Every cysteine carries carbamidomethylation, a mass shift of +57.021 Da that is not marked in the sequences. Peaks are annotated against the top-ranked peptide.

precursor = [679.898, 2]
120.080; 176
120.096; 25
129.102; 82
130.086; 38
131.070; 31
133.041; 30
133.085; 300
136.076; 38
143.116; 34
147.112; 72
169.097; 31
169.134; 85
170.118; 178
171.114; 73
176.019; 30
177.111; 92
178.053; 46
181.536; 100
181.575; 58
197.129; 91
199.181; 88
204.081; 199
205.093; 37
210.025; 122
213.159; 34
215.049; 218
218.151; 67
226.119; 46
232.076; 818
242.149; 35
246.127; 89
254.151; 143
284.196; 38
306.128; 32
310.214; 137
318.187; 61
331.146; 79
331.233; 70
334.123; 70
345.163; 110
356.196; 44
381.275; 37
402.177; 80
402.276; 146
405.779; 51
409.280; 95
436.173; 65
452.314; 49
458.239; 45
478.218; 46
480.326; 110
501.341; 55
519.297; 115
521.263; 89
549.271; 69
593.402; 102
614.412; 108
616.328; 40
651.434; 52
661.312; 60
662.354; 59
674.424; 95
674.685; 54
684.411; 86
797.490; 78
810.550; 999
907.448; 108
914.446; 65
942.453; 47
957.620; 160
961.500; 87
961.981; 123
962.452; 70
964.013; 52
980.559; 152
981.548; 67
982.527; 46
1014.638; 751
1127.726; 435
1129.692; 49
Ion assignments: 147.11 y_1 | 218.15 y_2 | 331.23 y_3 | 402.28 y_4 | 501.34 y_5 | 614.41 y_6 | 810.55 y_8 | 405.78 y_8++ | 957.62 y_9 | 1014.64 y_10 | 1127.73 y_11 | 232.08 b_2 | 345.16 b_3 | 402.18 b_4 | 129.10 y_1-H2O | 130.09 y_1-NH3 | 204.08 a_2 | 169.13 PV-CO internal | 171.11 IG internal | 197.13 PV internal | 213.16 VL internal | 284.20 LVA internal | 310.21 PVL internal | 331.15 CIG internal | 409.28 PVLV internal | 593.40 PVLVAL internal | 120.08 F immonium
Rank 1: ACIGFPVLVALAK, probability 0.99
Calculated mass: 1357.7792 Da | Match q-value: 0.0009 | Protein: Signal peptide peptidase (HM13, Q8TCT9) | Location: 325-337 | Precursor neutral mass: 1357.781 Da | Termini: one end was not made by the enzyme

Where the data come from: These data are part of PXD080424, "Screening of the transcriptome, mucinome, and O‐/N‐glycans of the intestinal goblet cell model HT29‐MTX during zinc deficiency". In terms of species, the sample is from Homo sapiens. Protease: trypsin. Recorded with HCD fragmentation (instrument: Orbitrap Eclipse).